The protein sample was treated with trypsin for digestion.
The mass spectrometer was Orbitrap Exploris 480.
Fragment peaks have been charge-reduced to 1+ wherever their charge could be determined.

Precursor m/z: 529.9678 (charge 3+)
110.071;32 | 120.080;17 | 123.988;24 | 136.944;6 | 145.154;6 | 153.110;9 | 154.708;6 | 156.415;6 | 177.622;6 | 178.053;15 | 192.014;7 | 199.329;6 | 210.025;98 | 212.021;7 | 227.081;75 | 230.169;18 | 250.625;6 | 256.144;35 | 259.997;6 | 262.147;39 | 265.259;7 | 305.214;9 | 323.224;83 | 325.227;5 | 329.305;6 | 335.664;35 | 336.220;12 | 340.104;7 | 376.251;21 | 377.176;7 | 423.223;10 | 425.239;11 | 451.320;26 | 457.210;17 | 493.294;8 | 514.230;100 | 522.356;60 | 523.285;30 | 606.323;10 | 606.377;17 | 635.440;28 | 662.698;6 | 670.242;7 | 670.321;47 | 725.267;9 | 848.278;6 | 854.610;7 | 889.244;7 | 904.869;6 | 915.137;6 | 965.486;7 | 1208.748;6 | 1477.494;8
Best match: [+304.2071]-AM[+15.9949]M[+15.9949]PWIAK[+304.2071] (0.99)
Modified residues: a TMTpro tag on the N-terminus, oxidation on M2, oxidation on M3 and a TMTpro tag on K8
Elemental formula: C60[13C]14H120N12[15N]4O17S2
Monoisotopic mass: 1586.8810 Da
Mass error: +0.4 ppm
Share of listed intensity explained: 22%
Cleavages seen: 6 of 7
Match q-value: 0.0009
Fragment assignments:
- y(2), 522.36
- b(3), 670.32
- b(2), 523.29
- y(3), 635.44
- y(1), 451.32
- b(1), 376.25
- b(3)-CH4SO, 606.32
- whole tag, 305.21